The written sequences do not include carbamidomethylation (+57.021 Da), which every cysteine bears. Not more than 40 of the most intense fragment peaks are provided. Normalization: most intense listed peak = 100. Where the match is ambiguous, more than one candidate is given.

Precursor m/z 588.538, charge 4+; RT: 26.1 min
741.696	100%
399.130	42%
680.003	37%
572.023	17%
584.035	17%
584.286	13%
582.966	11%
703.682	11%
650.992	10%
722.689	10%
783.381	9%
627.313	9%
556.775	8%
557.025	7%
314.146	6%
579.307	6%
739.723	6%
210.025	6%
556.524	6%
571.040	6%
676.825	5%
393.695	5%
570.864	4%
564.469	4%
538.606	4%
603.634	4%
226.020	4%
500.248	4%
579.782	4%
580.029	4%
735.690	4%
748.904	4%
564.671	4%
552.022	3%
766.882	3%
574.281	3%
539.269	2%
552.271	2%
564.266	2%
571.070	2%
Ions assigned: 676.83 y12++, 783.38 y15++, 603.63 y17+++, 627.31 y18+++, 650.99 y19+++, 680.00 y20+++, 703.68 y21+++, 722.69 y22+++, 741.70 y23+++, 556.52 y23++++, 574.28 y24++++, 314.15 b5+, 393.70 b10++, 500.25 b13++, 584.04 p-H2O++++, 584.29 p-NH3++++, 556.78 y23++++ 13C, 557.03 y23++++ 13C2
Potential peptides: {"GAGGASAASRGGVSRDNAAKEIGEY": 0.90}
Modified residues: none | Formula: C95H155N33O37 | Monoisotopic mass: 2350.1262 Da | Cleavages seen: 10 of 24 | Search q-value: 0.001 | Protein: Elongation factor EF-3 (CHLRE_14g615950v5, A0A2K3CXL2) | Location: 91-115 | Organism: Chlamydomonas reinhardtii | Observed mass: 2350.123 Da

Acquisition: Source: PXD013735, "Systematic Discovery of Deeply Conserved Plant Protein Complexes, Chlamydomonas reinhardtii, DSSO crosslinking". Material from Chlamydomonas reinhardtii was analysed. Conditions of this sample: run type: fraction series; strain: UTEX 90; material: whole-cell native extract; treatment: DSSO crosslinking (0.5 mM, 1 hour); extract: size exclusion chromatography fraction of native extract; fraction: SEC fraction 19. Protein digestion was performed with chymotrypsin. Instrument = Orbitrap Fusion Lumos; fragmentation = CID.